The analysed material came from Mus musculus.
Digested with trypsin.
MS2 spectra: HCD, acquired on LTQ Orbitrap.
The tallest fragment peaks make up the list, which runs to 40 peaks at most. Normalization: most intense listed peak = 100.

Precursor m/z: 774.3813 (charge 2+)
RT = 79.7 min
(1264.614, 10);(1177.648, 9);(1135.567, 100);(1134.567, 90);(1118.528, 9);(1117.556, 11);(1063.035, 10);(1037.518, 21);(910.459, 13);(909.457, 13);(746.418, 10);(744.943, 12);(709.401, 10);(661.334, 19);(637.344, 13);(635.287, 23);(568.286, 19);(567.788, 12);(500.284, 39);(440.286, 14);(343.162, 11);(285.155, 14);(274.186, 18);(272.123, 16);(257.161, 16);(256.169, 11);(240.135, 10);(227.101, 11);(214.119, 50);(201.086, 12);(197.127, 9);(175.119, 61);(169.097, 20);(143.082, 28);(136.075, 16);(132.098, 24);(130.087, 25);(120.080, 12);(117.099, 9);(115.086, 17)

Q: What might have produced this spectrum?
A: AAAAEPGAGSQHPEVR
ID confidence: 99%

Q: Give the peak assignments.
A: 175.119 is y1, 274.186 is y2, 500.284 is y4, 637.344 is y5, 909.457 is y8, 1037.518 is y10, 1134.567 is y11, 567.788 is y11 2+, 143.082 is b2, 214.119 is b3, 285.155 is b4, 257.161 is y2-NH3, 115.086 is a2, 201.086 is AE internal, 227.101 is EP internal, 272.123 is AAE internal, 343.162 is AAAE internal, 910.459 is y8 iso1, 1135.567 is y11 iso1

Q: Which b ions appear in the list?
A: b2, b3 and b4.

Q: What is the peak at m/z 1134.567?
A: m/z 1134.567 represents y11, namely the last 11 residues (PGAGSQHPEVR), charge 1+.

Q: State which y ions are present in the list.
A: y1, y2, y4, y5, y8, y10 and y11.

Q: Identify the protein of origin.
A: DNA replication licensing factor MCM6 (Mcm6, P97311), residues 4 to 19.